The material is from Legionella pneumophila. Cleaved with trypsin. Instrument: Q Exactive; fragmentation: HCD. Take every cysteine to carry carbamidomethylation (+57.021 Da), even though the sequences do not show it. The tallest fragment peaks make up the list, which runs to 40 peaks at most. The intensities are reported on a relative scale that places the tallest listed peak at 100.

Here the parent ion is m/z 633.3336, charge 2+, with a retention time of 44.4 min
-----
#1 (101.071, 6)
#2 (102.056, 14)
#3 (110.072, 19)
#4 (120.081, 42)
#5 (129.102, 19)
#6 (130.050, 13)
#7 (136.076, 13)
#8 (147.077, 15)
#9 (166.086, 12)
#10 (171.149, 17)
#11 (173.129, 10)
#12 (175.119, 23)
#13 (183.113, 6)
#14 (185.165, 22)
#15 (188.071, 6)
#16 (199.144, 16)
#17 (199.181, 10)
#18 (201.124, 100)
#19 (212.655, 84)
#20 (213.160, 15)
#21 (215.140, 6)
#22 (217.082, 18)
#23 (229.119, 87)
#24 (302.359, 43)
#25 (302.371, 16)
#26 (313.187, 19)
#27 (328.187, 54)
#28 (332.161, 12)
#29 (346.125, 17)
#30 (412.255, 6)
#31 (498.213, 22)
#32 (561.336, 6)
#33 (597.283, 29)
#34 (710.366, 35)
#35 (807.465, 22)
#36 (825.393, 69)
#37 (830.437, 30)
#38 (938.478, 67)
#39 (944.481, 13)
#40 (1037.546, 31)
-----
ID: DIVLDLVCYR
Assignment confidence: about even, 50%
Other contenders: DIVIDLVCYR (about even, 50%)
Mass alone cannot separate the I and L versions.
Assignments (top candidate): 175.119: y1 | 498.213: y3 | 597.283: y4 | 710.366: y5 | 825.393: y6 | 938.478: y7 | 1037.546: y8 | 229.119: b2 | 328.187: b3 | 201.124: a2 | 185.165: internal IV-CO | 213.160: internal IV | 136.076: imm(Y)
Looks chimeric with: VVNVPSFLVNPGDTVSVR, 3+, precursor 633.68. Ions: 199.144: b2 | 313.187: b3 | 412.255: b4 | 561.336: y5 | 830.437: y8 | 944.481: y9